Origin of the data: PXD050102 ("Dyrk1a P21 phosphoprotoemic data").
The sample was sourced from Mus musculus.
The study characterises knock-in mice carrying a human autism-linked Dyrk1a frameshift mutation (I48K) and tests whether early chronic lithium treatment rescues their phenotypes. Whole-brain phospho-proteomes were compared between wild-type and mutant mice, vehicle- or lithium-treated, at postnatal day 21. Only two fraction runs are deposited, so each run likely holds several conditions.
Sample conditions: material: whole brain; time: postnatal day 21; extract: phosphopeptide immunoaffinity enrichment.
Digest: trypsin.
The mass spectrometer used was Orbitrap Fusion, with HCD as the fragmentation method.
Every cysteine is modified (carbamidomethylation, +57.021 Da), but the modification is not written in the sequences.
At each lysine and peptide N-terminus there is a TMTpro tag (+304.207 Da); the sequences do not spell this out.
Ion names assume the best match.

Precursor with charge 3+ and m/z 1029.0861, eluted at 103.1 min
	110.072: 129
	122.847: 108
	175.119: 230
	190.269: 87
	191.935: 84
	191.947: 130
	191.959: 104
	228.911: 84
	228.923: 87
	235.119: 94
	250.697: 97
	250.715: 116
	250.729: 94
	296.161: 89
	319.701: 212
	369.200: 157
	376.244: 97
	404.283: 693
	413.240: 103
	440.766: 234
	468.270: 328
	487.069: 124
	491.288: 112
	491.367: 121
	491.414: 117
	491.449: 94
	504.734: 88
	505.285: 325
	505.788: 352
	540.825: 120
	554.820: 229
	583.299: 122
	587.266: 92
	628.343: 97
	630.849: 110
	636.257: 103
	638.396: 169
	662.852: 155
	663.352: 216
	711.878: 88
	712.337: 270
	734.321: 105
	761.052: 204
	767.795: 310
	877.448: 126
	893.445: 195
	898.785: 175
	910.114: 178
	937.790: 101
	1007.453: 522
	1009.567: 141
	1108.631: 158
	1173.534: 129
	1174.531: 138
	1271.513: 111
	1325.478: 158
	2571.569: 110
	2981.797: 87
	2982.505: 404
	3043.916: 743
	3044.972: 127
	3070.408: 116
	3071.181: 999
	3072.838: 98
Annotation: y1 175.119; y3 369.200; y4 468.270; y5 583.299; y6 712.337; b1 404.283; b3 638.396; b3++ 319.701; b4++ 376.244; b5++ 440.766; b6 1009.567; b6++ 505.285; b7 1108.631; b7++ 554.820; b8++ 628.343; y9-H3PO4 1007.453; b9-H3PO4++ 662.852; H immonium 110.072; b6++ isotope 505.788; b9-H3PO4++ isotope 663.352
Best hit: VPHLEEVM[+15.9949]S[+79.9663]PVT[+79.9663]T[+79.9663]PT[+79.9663]DEDVGHR
Confidence in the match: 98%
Mods: oxidation on M8, phosphorylation on S9, phosphorylation on T12, phosphorylation on T13 and phosphorylation on T15
Theoretical neutral mass: 3084.2316 Da
Error: +1.6 ppm
Share of listed intensity explained: 41%
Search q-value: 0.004
From protein: Protein Aster-B (Gramd1b, Q80TI0)
Residues: 573-594
Species: Mus musculus
Neutral mass: 3084.236 Da